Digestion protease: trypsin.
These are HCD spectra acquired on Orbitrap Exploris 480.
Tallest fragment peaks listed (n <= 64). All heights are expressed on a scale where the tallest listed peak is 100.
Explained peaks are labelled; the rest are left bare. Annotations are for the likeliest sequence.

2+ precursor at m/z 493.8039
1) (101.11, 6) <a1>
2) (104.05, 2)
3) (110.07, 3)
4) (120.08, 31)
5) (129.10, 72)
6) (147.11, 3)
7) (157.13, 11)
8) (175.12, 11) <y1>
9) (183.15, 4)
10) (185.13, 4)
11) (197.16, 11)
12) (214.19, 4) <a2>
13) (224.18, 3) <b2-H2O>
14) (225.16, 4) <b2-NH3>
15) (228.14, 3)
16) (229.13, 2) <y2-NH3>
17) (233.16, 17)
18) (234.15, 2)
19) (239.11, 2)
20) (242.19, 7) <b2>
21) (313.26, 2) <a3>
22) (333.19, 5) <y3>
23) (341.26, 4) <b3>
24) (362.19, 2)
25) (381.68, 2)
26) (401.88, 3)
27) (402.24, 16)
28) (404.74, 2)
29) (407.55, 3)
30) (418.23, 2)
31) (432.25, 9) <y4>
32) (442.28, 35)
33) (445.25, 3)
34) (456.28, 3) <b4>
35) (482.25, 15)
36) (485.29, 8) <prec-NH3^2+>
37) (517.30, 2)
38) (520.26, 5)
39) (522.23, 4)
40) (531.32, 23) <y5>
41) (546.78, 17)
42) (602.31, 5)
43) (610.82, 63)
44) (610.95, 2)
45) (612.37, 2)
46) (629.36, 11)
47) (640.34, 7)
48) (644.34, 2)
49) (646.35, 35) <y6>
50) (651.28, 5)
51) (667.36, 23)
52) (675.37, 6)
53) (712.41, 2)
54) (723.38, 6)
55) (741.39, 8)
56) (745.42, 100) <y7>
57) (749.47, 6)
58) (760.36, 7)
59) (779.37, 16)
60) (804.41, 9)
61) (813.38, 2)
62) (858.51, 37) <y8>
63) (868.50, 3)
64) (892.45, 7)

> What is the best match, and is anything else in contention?
KIVDVVSAR
Confidence: confident, 99%

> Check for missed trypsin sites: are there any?
The enzyme failed to cut after K1, giving a count of 1.

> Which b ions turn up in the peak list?
b2, b3 and b4.

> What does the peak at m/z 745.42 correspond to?
m/z 745.42, ion y7, the last 7 residues (VDVVSAR), charge 1+.

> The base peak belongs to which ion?
It is y7 at m/z 745.42: the last 7 residues (VDVVSAR), charge 1+.